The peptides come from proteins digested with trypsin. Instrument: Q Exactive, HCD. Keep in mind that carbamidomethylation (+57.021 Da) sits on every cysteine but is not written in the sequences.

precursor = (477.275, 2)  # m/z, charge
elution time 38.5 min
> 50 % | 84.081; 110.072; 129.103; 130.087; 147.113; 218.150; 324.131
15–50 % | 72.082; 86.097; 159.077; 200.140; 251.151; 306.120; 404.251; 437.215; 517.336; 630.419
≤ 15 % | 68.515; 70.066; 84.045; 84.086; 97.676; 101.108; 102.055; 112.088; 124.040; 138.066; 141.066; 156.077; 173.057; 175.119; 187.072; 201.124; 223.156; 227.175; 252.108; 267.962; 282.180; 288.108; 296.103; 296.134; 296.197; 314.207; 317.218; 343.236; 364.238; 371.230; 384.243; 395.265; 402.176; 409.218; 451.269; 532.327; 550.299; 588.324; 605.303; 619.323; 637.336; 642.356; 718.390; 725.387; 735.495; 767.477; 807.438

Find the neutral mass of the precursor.
The expression (m/z − 1.00728) × 2 evaluates to 952.535 Da.

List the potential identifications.
GEHIISVAK
ID confidence: 0.99
Other possibilities: -

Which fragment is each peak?
m/z 72.082: imm V
m/z 84.045: imm E-H2O
m/z 84.081: imm K-NH3
m/z 86.097: imm L/I
m/z 101.108: imm K
m/z 102.055: imm E
m/z 110.072: imm H
m/z 129.103: y_1-H2O
m/z 130.087: y_1-NH3
m/z 147.113: y_1
m/z 159.077: a_2
m/z 187.072: b_2
m/z 200.140: y_2-H2O
m/z 201.124: y_2-NH3
m/z 218.150: y_2
m/z 223.156: int. HI-CO
m/z 227.175: int. II
m/z 251.151: int. HI
m/z 296.134: a_3
m/z 296.197: int. IIS-H2O
m/z 306.120: b_3-H2O
m/z 314.207: int. IIS
m/z 317.218: y_3
m/z 324.131: b_3
m/z 364.238: int. HII
m/z 371.230: int. ISVA
m/z 384.243: y_7++
m/z 404.251: y_4
m/z 409.218: a_4
m/z 437.215: b_4
m/z 451.269: int. HIIS
m/z 517.336: y_5
m/z 550.299: b_5
m/z 619.323: b_6-H2O
m/z 630.419: y_6
m/z 637.336: b_6
m/z 718.390: b_7-H2O
m/z 767.477: y_7
m/z 807.438: b_8

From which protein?
Methylcrotonoyl-coa carboxylase biotinylated subunitprotein-like protein (LtaPh_3136200, A0A640KPA4, Leishmania tarentolae), residues 119 to 127.

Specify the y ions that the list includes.
y1, y2, y3, y4, y5, y6 and y7.

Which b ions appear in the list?
b2, b3, b4, b5, b6 and b8.